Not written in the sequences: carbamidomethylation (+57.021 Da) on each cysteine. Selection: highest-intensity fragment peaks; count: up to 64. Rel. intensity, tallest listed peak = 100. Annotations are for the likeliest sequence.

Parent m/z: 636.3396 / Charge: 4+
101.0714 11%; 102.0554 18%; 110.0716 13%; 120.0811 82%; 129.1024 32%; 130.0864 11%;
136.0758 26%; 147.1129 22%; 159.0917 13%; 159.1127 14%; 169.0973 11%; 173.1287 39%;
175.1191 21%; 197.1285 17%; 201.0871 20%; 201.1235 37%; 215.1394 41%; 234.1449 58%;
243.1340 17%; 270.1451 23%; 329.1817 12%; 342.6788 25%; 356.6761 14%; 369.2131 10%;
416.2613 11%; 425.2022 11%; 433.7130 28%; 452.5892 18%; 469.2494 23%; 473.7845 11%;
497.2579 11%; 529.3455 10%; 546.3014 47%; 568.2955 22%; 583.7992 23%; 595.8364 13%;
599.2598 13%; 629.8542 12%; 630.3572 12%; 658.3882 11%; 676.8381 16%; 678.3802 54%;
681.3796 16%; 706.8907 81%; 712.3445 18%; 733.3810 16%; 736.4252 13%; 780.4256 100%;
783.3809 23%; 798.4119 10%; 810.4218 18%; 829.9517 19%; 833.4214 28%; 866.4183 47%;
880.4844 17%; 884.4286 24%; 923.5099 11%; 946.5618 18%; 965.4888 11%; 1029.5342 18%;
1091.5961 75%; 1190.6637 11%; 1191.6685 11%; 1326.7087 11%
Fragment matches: 147.1129 is y1, 234.1449 is y2, 629.8542 is y11++, 678.3802 is y12++, 452.5892 is y12+++, 706.8907 is y13++, 780.4256 is y14++, 829.9517 is y15++, 880.4844 is y16++, 599.2598 is b5, 712.3445 is b6, 356.6761 is b6++, 783.3809 is b7, 884.4286 is b8, 129.1024 is y1-H2O, 130.0864 is y1-NH3, 866.4183 is b8-H2O, 433.7130 is b8-H2O++, 965.4888 is b9-H2O, 197.1285 is int TL-H2O, 215.1394 is int TL, 369.2131 is int GPTL, 102.0554 is Imm-E, 110.0716 is Imm-H, 120.0811 is Imm-F, 630.3572 is y11++ isotope
Interpretation: M(+15.99)SLHNLATVFGPTLLRPSEVESK [highly likely]
Chemical formula: C112H184N30O35S; Error: +1.3 ppm; Share of listed intensity explained: 52%; From protein: Active breakpoint cluster region-related protein (Abr, Q5SSL4); Residues: 791-813; Protein's organism: Mus musculus; Order taken from the database: M1-N5, T13-E21
Probable co-eluting peptide: ISSVQSIVPALEIANAHR, charge 3, m/z 635.69; its peaks: 175.1191 is y1, 201.1235 is b2, 497.2579 is y4, 568.2955 is y5, 681.3796 is y6, 810.4218 is y7, 923.5099 is y8, 1091.5961 is y10, 1190.6637 is y11

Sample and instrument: Sampled organism(s): Mus musculus. The sample: strain: T. gondii ME49 expressing GFP and luciferase; material: bone marrow-derived dendritic cells; treatment: Toxoplasma gondii infection; time: 2 h post-infection. Enzyme used for proteolysis: trypsin. Peptides were fragmented with HCD and the spectra were recorded on Q Exactive HF.